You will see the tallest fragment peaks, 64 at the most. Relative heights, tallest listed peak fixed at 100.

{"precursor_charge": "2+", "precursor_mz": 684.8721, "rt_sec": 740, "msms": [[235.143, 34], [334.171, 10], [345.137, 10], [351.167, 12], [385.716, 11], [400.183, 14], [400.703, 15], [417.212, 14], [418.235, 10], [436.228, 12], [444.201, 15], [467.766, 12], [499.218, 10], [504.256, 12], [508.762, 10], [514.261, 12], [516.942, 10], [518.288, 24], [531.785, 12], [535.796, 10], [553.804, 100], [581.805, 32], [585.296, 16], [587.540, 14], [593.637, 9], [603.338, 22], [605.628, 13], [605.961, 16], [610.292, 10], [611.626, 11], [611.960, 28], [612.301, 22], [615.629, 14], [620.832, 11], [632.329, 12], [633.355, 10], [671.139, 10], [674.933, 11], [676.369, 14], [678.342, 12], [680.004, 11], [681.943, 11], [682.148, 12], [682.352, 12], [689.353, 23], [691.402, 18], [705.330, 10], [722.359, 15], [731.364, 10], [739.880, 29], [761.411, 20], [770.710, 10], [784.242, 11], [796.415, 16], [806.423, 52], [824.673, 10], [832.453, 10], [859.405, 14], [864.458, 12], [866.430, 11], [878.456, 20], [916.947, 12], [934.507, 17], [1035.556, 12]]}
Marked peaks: 691.40 is y7+; 806.42 is y8+; 934.51 is y9+; 467.77 is y9++; 1035.56 is y10+; 518.29 is y10++; 553.80 is y11++; 603.34 is y12++; 334.17 is b3+; 678.34 is b6+; 878.46 is b8+; 417.21 is b4-H2O+; 235.14 is a2+; 676.37 is p-NH3++
Peptide matches:
* YVATKDTVSSVAK (prob. 0.99)
Precursor mass error: +0.0 ppm | Explained intensity: 35% | Bonds covered: 7 of 12 | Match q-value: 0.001 | From protein: Seed biotin-containing protein SBP65 (LOC101504303, A0A1S2XET4) | Location: 326-338 | Species: Cicer arietinum | Precursor neutral mass: 1367.730 Da | Cleavage: one end was not made by the enzyme | Order taken from the database: T7-V8, S9-K13

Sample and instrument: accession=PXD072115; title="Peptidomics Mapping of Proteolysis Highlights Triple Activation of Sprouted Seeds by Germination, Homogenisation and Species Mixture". The study examines how germination, homogenisation of sprouts and co-incubation of homogenates from different species enhance proteolysis of seed proteins. Peptides released from chickpea, lentil, mung bean and broccoli were profiled in soaked seeds, sprouted seeds, and homogenised sprouts incubated alone or mixed with other species. Instrument of acquisition: timsTOF Pro.